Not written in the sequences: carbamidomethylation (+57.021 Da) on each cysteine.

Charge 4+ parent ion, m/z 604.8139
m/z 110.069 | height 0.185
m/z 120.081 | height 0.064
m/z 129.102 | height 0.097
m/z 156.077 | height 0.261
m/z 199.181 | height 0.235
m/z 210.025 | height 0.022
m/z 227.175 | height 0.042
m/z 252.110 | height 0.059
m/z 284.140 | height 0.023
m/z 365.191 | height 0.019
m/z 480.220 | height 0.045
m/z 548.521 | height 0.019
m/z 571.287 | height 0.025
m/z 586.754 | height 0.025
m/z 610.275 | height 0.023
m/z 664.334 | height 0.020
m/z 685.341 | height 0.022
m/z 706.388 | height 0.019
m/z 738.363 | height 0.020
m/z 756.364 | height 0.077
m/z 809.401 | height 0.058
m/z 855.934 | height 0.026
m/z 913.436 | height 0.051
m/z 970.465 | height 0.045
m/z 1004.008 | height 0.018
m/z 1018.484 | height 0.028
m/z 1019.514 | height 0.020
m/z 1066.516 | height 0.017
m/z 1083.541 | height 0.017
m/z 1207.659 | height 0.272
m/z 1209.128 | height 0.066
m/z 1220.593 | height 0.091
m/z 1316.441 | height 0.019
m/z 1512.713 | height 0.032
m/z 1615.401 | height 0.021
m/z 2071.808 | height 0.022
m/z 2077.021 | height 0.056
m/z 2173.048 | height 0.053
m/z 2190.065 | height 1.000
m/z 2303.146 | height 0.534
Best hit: ILGGHLDAKGSFPWQAKMVSHH, 0.90
Modifications: none | Molecular formula: C110H166N32O28S | Calculated mass: 2415.2270 Da | Mass error: -0.2 ppm | Bonds covered: 10 of 21
Assignments: 2190.07: y_20, 2303.15: y_21, 156.08: y_1, 199.18: a_2, 110.07: imm(H), 1220.59: y_10, 756.36: y_13++, 120.08: imm(F), 252.11: GGH internal, 809.40: y_7, 2173.05: y_20-NH3, 913.44: y_16++, 227.18: b_2, 855.93: y_15++, 610.28: y_5, 284.14: PW internal, 738.36: y_6, 706.39: b_7, 365.19: LGGH internal

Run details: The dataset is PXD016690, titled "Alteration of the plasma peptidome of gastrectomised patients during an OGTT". The material is from Homo sapiens. The analysis was done without digesting the sample with a protease. MS/MS acquired on Q Exactive.